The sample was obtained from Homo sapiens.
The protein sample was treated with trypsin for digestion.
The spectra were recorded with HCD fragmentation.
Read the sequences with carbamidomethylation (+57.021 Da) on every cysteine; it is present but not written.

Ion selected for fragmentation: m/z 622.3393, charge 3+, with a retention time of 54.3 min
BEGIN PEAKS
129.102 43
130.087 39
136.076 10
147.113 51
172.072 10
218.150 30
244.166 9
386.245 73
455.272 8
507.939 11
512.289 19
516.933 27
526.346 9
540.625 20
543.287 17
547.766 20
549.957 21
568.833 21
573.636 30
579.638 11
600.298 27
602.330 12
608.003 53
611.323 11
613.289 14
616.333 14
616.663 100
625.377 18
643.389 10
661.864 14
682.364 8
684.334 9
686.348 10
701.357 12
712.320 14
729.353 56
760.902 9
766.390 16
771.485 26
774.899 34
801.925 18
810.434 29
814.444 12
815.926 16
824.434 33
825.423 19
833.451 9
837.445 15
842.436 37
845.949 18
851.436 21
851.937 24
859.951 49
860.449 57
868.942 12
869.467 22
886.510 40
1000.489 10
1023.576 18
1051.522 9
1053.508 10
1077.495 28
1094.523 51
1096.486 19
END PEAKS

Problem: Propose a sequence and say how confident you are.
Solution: [Carbamyl]-RTLEGELHDLRGQVAK
Reliability: 0.99

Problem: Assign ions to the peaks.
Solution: 616.663 (precursor-NH3+++), 386.245 (y7++), 860.449 (b15++ M+1), 729.353 (b6), 147.113 (y1), 1094.523 (b9), 859.951 (b15++), 129.102 (y1-H2O), 886.510 (y8), 130.087 (y1-NH3), 842.436 (b7), 774.899 (b13++), 824.434 (b14++), 218.150 (y2), 1077.495 (b9-NH3), 771.485 (y7), 851.937 (b15-NH3++ M+1), 568.833 (y10++), 851.436 (b15-NH3++), 547.766 (b9++), 512.289 (y9++), 1023.576 (y9), 543.287 (b4), 815.926 (b14-NH3++), 766.390 (b13-NH3++), 661.864 (y12++), 712.320 (b6-NH3), 616.333 (precursor-H2O+++), 701.357 (a6), 814.444 (a7), 833.451 (y15++), 455.272 (int LRGQ), 682.364 (b11++)

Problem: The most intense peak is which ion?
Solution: The identity of the m/z 616.663 peak is precursor-NH3+++: the whole peptide after loss of ammonia.

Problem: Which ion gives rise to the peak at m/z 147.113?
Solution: The signal at m/z 147.113 corresponds to y1, namely the last residue (K), charge 1+.